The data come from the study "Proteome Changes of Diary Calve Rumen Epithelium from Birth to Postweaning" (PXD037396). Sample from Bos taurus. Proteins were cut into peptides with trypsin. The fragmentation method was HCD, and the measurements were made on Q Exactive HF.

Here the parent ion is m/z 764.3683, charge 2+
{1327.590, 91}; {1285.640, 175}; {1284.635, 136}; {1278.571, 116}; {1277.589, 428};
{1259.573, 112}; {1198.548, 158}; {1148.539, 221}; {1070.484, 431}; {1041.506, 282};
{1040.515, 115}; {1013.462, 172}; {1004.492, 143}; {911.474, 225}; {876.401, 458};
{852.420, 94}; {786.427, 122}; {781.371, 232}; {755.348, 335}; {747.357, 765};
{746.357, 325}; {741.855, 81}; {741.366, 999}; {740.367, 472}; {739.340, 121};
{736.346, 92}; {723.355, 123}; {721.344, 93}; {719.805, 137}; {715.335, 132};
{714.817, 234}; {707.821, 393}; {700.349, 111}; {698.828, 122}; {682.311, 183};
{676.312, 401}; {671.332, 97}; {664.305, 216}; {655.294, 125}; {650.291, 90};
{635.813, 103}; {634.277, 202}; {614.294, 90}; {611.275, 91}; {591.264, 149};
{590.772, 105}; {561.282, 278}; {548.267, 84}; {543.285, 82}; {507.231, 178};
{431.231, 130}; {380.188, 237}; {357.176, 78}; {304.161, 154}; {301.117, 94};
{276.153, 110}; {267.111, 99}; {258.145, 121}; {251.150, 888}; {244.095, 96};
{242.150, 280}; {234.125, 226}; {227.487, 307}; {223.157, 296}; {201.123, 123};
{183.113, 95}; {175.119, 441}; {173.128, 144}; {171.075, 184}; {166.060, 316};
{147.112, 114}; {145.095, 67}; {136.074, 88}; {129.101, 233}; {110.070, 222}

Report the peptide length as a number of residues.
15 residues.

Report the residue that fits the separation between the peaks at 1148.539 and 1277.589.
Peak-to-peak difference 129.050; matches glutamate (E), residue mass 129.043.

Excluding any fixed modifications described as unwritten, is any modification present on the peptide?
Yes, specifically deamidation on N10.

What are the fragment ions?
  110.070 immonium H
  129.101 y1-H2O+
  147.112 y1+
  223.157 a2+
  242.150 int. AVA
  251.150 b2+
  258.145 y2-H2O+
  276.153 y2+
  357.176 int. AVAN(deam)
  380.188 b3+
  543.285 y5-H2O+
  561.282 y5+
  611.275 b6+
  664.305 b7-H2O+
  676.312 y6+
  682.311 b7+
  698.828 y14-H2O++
  707.821 y14++
  747.357 y7+
  755.348 parent-H2O++
  781.371 b8+
  852.420 b9+
  1004.492 y10+
  1148.539 y12+
  1259.573 y13-H2O+
  1277.589 y13+

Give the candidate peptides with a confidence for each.
1. LHEGSSAVAN(deam)GVEEK: confident

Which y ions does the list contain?
y1, y2, y5, y6, y7, y10, y12, y13 and y14.

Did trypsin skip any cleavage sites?
None.

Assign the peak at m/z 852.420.
m/z 852.420 is identified as b9+, representing the first 9 residues (LHEGSSAVA), charge 1+.